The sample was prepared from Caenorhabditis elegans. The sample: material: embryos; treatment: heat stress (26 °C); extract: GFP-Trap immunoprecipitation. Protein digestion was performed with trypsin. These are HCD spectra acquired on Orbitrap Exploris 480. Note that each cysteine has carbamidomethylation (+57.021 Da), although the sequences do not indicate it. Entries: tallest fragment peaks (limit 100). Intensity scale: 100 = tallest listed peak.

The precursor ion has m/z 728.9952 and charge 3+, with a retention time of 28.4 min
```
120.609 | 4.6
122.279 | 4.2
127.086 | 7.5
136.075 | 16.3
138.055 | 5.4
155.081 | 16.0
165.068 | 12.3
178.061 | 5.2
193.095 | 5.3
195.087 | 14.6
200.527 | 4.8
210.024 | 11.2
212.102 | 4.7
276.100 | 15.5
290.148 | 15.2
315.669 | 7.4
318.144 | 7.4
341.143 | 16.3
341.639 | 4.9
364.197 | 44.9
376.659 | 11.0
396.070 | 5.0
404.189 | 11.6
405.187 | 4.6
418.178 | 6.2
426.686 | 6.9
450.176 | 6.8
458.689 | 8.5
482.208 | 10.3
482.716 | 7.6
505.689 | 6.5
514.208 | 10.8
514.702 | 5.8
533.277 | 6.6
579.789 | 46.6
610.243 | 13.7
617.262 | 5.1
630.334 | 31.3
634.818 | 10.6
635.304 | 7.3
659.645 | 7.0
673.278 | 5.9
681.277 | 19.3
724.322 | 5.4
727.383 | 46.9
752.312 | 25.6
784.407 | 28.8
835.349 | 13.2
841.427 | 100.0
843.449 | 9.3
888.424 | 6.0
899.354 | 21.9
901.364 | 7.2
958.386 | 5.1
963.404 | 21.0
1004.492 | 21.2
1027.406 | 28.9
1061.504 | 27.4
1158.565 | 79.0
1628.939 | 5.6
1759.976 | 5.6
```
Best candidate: GHGGPGM[Oxidation]AAM[Oxidation]QPGYGGPPGGRPF
Reliability: very strong, 99%
Lower-ranked matches: none found
Precursor mass error: +0.4 ppm
Explained intensity: 78%
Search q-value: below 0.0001
Species: Caenorhabditis elegans
Precursor neutral mass: 2183.964 Da
Residues the ladder does not order: G1-H2, G3-M7, G19-F23
Fragment ions: int GP-CO 127.086 | immonium Y 136.075 | int GP 155.081 | b_2 195.087 | int GGP 212.102 | int M[Oxidation]Q 276.100 | y_6 2+ 315.669 | int PGY 318.144 | b_8 2+ 341.143 | y_7 2+ 364.197 | b_9 2+ 376.659 | b_10 2+ 450.176 | b_11-NH3 2+ 505.689 | b_11 2+ 514.208 | y_5 533.277 | y_12 2+ 579.789 | b_7 610.243 | y_6 630.334 | y_13-NH3 2+ 635.304 | b_8 681.277 | a_9 724.322 | y_7 727.383 | b_9 752.312 | y_8 784.407 | b_10-CH4SO 835.349 | y_9 841.427 | b_10 899.354 | b_11-CH4SO 963.404 | y_10 1004.492 | b_11 1027.406 | y_11 1061.504 | y_12 1158.565